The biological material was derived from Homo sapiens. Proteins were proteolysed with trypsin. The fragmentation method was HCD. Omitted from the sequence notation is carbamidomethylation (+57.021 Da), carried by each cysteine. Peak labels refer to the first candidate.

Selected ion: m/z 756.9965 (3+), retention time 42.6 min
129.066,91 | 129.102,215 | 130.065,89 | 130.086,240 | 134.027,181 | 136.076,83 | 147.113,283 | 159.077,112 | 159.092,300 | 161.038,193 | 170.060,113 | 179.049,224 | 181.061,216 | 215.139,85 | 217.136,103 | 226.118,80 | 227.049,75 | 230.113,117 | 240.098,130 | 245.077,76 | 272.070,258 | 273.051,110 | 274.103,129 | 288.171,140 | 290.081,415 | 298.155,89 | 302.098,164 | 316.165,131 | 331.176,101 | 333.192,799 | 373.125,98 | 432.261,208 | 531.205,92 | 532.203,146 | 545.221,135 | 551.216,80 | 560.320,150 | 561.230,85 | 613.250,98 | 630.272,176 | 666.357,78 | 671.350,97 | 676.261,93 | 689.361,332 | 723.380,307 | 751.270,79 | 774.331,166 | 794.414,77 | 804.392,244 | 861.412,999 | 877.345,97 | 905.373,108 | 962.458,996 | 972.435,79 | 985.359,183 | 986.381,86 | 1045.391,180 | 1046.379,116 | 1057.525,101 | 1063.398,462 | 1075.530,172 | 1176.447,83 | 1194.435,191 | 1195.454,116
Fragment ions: y_1 at 147.11, y_2 at 333.19, y_3 at 432.26, y_4 at 560.32, y_5 at 689.36, y_6 at 804.39, y_7 at 861.41, y_8 at 962.46, y_9 at 1075.53, b_2 at 290.08, b_7 at 877.35, b_9 at 1063.40, b_9++ at 532.20, b_10 at 1194.44, y_1-H2O at 129.10, y_1-NH3 at 130.09, y_2-NH3 at 316.17, y_5-H2O at 671.35, y_9-H2O at 1057.53, b_2-H2O at 272.07, b_2-NH3 at 273.05, b_9-H2O at 1045.39, b_9-NH3 at 1046.38, internal TG at 159.08, internal LT at 215.14, internal TQ at 230.11, internal DE at 245.08, internal TGD at 274.10, internal DAD at 302.10, imm(W) at 159.09
Likeliest peptide: CQ(+0.98)TQDKDADMLTGDEQVWK, 98%
PTMs: deamidation on Q2 | Precursor mass error: +0.1 ppm | Protein: Histone-lysine N-methyltransferase SMYD3 (SMYD3, Q9H7B4) | Position in protein: 266-284 | Organism: Homo sapiens | Neutral mass: 2267.968 Da